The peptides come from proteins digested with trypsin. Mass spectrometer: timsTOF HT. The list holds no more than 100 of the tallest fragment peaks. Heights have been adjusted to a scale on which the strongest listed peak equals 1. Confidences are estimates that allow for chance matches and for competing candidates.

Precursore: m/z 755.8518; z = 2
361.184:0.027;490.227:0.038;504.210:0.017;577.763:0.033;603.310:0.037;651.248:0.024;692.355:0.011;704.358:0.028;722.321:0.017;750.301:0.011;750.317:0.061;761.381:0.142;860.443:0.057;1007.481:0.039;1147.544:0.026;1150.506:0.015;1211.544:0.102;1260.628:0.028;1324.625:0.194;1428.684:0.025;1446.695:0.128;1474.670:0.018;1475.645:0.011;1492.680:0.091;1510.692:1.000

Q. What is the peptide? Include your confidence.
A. GELGM(ox)M(ox)VGTLEEGR
ID confidence: 0.99

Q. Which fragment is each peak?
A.
  1510.692 precursor
  1324.625 y12
  761.381 y7
  1211.544 y11
  750.317 b7
  860.443 y8
  1007.481 y9
  490.227 y4
  603.310 y5
  577.763 y10++
  1260.628 y12-CH4SO
  704.358 y6
  361.184 y3
  1147.544 y11-CH4SO
  651.248 b6
  504.210 b5
  722.321 a7
  1150.506 b11

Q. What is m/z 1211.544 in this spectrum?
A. Ion y11 is the peak at m/z 1211.544: the last 11 residues (GMMVGTLEEGR), charge 1+.